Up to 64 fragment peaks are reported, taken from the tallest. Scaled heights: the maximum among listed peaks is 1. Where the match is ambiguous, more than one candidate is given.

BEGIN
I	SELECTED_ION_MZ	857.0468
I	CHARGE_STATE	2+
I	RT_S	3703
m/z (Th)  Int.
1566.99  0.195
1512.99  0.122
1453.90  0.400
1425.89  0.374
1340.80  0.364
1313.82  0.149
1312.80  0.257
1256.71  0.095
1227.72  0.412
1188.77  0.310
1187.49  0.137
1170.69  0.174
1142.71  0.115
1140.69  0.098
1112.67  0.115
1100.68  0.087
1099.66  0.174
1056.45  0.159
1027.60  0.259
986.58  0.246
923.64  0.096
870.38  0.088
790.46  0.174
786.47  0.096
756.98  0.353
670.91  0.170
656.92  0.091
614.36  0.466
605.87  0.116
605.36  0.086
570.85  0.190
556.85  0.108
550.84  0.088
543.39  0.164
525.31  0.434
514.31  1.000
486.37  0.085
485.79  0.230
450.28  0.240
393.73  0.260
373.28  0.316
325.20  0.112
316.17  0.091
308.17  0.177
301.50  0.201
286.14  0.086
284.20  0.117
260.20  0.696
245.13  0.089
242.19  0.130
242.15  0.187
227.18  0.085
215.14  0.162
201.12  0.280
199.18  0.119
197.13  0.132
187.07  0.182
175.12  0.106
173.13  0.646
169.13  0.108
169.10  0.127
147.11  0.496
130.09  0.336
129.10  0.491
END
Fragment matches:
129.10,y(1)-H2O
130.09,y(1)-NH3
147.11,y(1)
169.10,int. PA
169.13,int. PV-CO
173.13,a(2)
197.13,int. PV
199.18,int. LL-CO
201.12,b(2)
227.18,int. LL
242.15,int. LAG
242.19,y(2)-H2O
260.20,y(2)
284.20,int. VLA
325.20,int. PAR
373.28,y(3)
486.37,y(4)
525.31,b(5)
543.39,y(5)
605.36,b(13)-H2O²⁺
605.87,b(13)-H2O²⁺ 13C
614.36,b(13)²⁺
670.91,b(14)²⁺
756.98,y(15)²⁺
790.46,b(8)
923.64,y(9)
986.58,b(10)
1099.66,b(11)
1170.69,b(12)
1188.77,y(12)
1227.72,b(13)
1312.80,a(14)
1340.80,b(14)
1425.89,a(15)
1453.90,b(15)
1512.99,y(15)
1566.99,b(16)
Candidates, best first:
#1 SLPARPPAPVLAGLLLK	secure
Formula: C81H141N21O19
Calculated monoisotopic mass: 1712.0713 Da
Precursor mass error: +4.5 ppm
Share of listed intensity explained: 67%
Bonds covered: 10 of 16
From protein: Beta sliding clamp (dnaN, A0ABY6IBE1)
Order not fixed by the main ion series: S1-L2, P3-R5, P6-A8, P9-V10

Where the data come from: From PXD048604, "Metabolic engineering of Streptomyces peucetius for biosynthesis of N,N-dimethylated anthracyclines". The sample under study is from Streptomyces peucetius subsp. caesius. enzyme=trypsin. Run on Q Exactive HF, fragmented with HCD.